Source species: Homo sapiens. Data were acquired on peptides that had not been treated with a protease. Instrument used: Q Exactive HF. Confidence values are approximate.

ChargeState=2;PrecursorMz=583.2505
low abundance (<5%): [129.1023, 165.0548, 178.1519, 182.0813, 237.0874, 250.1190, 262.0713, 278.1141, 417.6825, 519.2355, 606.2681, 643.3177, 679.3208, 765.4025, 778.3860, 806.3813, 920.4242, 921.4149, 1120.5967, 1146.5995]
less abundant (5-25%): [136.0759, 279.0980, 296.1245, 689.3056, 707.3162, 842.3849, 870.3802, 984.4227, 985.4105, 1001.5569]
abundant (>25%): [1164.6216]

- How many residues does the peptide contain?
  It has 9 residues.

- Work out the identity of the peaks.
  y1 at 182.08, y2 at 296.12, b4 at 519.24, b5 at 606.27, b6 at 707.32, b7 at 870.38, b8 at 984.42, y2-H2O at 278.11, y2-NH3 at 279.10, b6-CH4SO at 643.32, b6-H2O at 689.31, b7-CH4SO at 806.38, b8-CH4SO at 920.42, a6 at 679.32, a7 at 842.38, immonium Y at 136.08

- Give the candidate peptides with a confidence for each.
  * SRM[+15.9949]QSTYNY (prob. 99%)

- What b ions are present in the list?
  b4, b5, b6, b7 and b8.